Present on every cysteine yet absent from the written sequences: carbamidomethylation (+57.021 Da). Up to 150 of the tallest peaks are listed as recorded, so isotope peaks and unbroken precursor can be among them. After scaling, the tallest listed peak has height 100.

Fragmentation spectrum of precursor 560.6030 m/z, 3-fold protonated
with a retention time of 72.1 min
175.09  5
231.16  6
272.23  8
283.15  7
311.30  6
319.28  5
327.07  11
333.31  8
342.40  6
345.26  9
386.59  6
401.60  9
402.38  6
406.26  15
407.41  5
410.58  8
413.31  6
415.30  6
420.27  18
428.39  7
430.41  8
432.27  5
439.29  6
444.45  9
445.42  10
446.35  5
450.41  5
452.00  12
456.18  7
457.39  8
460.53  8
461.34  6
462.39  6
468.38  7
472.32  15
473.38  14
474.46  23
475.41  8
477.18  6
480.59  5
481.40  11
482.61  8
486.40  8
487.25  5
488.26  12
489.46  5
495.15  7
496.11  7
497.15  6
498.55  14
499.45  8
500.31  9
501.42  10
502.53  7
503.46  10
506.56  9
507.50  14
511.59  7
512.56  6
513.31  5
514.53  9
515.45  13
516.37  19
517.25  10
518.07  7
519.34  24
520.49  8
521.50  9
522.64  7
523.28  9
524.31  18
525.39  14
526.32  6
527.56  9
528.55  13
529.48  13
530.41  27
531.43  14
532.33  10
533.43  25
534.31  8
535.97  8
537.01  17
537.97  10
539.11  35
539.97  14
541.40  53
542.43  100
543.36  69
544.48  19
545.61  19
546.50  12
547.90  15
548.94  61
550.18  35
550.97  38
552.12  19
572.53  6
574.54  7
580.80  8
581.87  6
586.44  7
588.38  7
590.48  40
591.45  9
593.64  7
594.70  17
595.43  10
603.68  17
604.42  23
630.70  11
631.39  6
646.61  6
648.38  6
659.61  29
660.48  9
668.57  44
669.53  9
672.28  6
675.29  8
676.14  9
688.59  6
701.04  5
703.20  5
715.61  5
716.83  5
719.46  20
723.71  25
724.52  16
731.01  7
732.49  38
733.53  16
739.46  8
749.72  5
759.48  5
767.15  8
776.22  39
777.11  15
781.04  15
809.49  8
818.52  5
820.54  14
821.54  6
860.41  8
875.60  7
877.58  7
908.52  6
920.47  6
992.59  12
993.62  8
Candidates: no confident match

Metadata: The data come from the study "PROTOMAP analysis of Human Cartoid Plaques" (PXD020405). The sample was obtained from Homo sapiens. Recorded for this sample: material: carotid atherosclerotic plaque tissue; clinical group: carotid atherosclerosis; method: SDS-PAGE in-gel tryptic digest, label-free LC-MS/MS; fraction: gel band 6. Enzymatic digestion was performed using trypsin. MS/MS fragmentation: CID. Fragment tolerance: 0.5 m/z.